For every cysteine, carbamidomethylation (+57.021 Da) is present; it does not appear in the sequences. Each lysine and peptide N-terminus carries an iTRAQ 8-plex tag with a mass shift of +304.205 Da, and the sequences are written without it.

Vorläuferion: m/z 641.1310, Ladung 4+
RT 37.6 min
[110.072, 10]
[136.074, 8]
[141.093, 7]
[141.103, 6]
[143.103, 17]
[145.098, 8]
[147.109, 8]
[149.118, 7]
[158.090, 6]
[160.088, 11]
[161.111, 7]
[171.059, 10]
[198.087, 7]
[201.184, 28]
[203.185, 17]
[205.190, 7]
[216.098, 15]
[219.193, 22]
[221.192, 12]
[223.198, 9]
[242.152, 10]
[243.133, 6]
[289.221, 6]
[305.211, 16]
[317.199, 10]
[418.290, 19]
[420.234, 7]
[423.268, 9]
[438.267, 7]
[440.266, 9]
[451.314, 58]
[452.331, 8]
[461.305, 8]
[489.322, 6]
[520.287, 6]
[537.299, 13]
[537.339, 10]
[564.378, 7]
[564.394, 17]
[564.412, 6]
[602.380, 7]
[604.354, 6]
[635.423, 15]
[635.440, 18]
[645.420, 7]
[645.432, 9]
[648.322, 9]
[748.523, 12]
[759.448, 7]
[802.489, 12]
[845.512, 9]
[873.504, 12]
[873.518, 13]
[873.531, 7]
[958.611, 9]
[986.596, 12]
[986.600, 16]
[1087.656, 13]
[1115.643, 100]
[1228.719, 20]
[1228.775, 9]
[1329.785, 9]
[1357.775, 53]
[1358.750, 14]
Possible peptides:
1) RNVQALEIELQSQLALK, confident
Mods: only the fixed ones | Molecular formula: C99[13C]14H197N31[15N]2O33 | Calculated mass: 2560.5162 Da | Precursor mass error: -8.3 ppm | Share of listed intensity explained: 42% | Bond coverage: 11 of 16 | Protein: Keratin, type I cytoskeletal 10 (KRT10, P13645) | Neutral mass: 2560.495 Da
Assignments:
| m/z | ion |
|---|---|
| 305.211 | cleaved tag |
| 451.314 | y1 |
| 461.305 | b1 |
| 537.339 | y7-H2O^2+ |
| 564.394 | y2 |
| 635.440 | y3 |
| 748.523 | y4 |
| 802.489 | b4 |
| 873.518 | b5 |
| 958.611 | a6 |
| 986.600 | b6 |
| 1115.643 | b7 |
| 1228.719 | b8 |
| 1357.775 | b9 |

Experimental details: Source species: Mus musculus. Sample conditions: material: cultured fibroblast cells; time: 24 h treatment; medium: DMEM with 10% fetal bovine serum; mixed in run: normal NIH-3T3 and Ras-transformed NIH-3T3 cells treated with vehicle (DMSO), geldanamycin, PU-H71 or pochoxime A. Digestion protease: trypsin. The instrument was TripleTOF 5600.